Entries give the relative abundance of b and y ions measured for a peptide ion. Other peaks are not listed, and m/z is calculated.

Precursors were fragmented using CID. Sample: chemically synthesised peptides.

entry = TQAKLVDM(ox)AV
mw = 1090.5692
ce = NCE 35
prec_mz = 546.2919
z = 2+
# mz	Abundance	ion
189.123	0.02	y2
230.114	0.05	b2
271.668	0.05	b5++
301.151	0.02	b3
429.246	1.00	b4
451.186	0.08	y4
452.234	0.10	b8++
487.752	0.32	b9++
495.768	0.01	y9++
641.398	0.15	b6
663.338	0.02	y6
756.425	0.03	b7
791.433	0.03	y7
862.470	0.13	y8
903.460	0.05	b8
974.498	0.03	b9

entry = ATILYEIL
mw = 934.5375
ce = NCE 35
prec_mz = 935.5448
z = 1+
# mz	Abundance	ion
399.260	0.03	b4
537.292	0.03	y4
562.324	0.08	b5
650.376	0.05	y5
691.366	0.51	b6
763.460	0.02	y6
804.450	1.00	b7

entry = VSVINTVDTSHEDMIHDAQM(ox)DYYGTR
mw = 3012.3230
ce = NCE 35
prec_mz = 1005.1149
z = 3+
# mz	Abundance	ion
333.188	0.02	y3
399.260	0.02	b4
461.192	0.02	y7++
496.251	0.06	y4
513.303	0.03	b5
560.740	0.02	y9++
614.351	0.04	b6
641.817	0.02	b12++
659.315	0.24	y5
686.783	0.25	y11++
699.331	0.02	b13++
713.419	0.03	b7
743.325	0.05	y12++
764.851	0.02	b14++
774.342	0.08	y6
808.845	0.16	y13++
828.446	0.09	b8
866.359	0.16	y14++
889.923	0.11	b16++
921.377	0.14	y7
929.494	0.05	b9
930.880	0.06	y15++
947.436	0.20	b17++
982.955	0.10	b18++
1042.925	0.13	y17++
1046.984	0.08	b19++
1049.436	0.12	y8
1093.449	0.37	y18++
1120.473	0.25	y9
1150.963	0.70	y19++
1153.585	0.05	b11
1178.015	0.20	b21++
1200.497	0.52	y20++
1235.500	0.25	y10
1251.021	0.49	y21++
1259.547	0.06	b22++
1282.627	0.04	b12
1308.042	1.00	y22++
1341.078	0.03	b23++
1364.584	0.29	y23++
1369.589	0.04	b24++
1372.559	0.11	y11
1397.654	0.10	b13
1414.119	0.02	y24++
1485.643	0.03	y12
1528.695	0.03	b14
1616.683	0.04	y13
1641.779	0.11	b15
1731.710	0.02	y14

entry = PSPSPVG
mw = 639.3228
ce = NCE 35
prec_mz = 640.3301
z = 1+
# mz	Abundance	ion
185.092	0.02	b2
272.160	0.39	y3
282.145	0.02	b3
359.193	0.03	y4
369.177	0.23	b4
456.245	1.00	y5
466.230	0.02	b5
543.277	0.10	y6
565.298	0.15	b6

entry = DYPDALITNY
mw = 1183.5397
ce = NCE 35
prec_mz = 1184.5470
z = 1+
# mz	Abundance	ion
397.172	0.11	y3
510.256	0.19	y4
562.214	0.09	b5
623.340	0.08	y5
675.298	0.51	b6
694.377	0.03	y6
788.383	1.00	b7
889.430	0.68	b8
906.457	0.79	y8
1003.473	0.59	b9
1069.520	0.04	y9

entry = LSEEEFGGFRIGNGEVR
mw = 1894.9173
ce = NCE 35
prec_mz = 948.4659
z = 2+
# mz	Abundance	ion
274.187	0.24	y2
330.166	0.01	b3
403.230	0.02	y3
459.209	0.02	b4
460.251	0.10	y4
524.288	0.03	y9++
552.799	0.06	y10++
574.294	0.08	y5
576.770	0.04	b10++
581.310	0.05	y11++
588.251	0.05	b5
631.316	0.34	y6
633.312	0.04	b11++
654.844	1.00	y12++
661.822	0.02	b12++
718.844	0.06	b13++
719.365	0.83	y13++
735.320	0.02	b6
744.400	0.39	y7
747.355	0.03	b14++
783.887	0.95	y14++
792.341	0.04	b7
811.876	0.02	b15++
848.408	0.25	y15++
849.362	0.08	b8
861.410	0.04	b16++
891.924	0.11	y16++
900.501	0.05	y8
996.431	0.02	b9
1047.569	0.02	y9
1104.591	0.04	y10
1152.532	0.30	b10
1161.612	0.03	y11
1265.616	0.10	b11
1308.681	0.02	y12
1322.638	0.09	b12
1436.680	0.09	b13
1437.723	0.05	y13
1493.702	0.06	b14
1566.766	0.01	y14
1622.745	0.91	b15
1695.808	0.02	y15
1721.813	0.26	b16